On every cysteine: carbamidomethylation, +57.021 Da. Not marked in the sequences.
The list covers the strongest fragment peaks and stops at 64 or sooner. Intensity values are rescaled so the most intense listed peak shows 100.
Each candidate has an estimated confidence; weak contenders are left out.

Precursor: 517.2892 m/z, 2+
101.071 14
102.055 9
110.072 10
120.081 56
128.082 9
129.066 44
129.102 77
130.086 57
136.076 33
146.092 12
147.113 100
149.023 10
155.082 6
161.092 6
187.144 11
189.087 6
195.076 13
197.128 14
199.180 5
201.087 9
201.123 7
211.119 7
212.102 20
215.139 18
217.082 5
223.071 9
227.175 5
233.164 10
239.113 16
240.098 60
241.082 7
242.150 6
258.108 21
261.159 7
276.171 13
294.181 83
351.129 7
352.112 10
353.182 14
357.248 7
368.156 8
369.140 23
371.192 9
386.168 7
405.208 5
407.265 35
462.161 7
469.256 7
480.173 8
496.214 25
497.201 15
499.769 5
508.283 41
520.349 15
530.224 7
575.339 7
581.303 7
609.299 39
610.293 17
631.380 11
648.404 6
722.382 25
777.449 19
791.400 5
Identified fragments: 101.071 a1, 102.055 E immonium, 120.081 F immonium, 129.102 y1-H2O, 130.086 y1-NH3, 147.113 y1, 199.180 internal IL-CO, 227.175 internal IL, 233.164 internal LF-CO, 239.113 b2-H2O, 240.098 b2-NH3, 242.150 internal QI, 258.108 internal QE, 261.159 internal LF, 276.171 y2-H2O, 294.181 y2, 353.182 internal EQI-H2O, 368.156 b3-H2O, 369.140 b3-NH3, 371.192 internal EQI, 386.168 b3, 407.265 y3, 496.214 b4-H2O, 497.201 b4-NH3, 508.283 prec-H2O^2, 520.349 y4, 609.299 b5-H2O, 631.380 y5-NH3, 648.404 y5, 722.382 b6-H2O, 777.449 y6
Interpretation: QQEQILFK
Probability: 99%
Modifications: none
Intensity explained: 70%
Cleavages seen: 6 of 7
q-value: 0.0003
Protein match: C3/C5 convertase (LOC106563698, A0A1S3L2E5)
Position in protein: 613-620

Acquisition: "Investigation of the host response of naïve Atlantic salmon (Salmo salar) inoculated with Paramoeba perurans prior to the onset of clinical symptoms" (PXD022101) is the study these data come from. Origin (species): Salmo salar. Conditions of this sample: material: blood serum. Enzyme used for proteolysis: trypsin. Instrument: Q Exactive (fragmentation by HCD).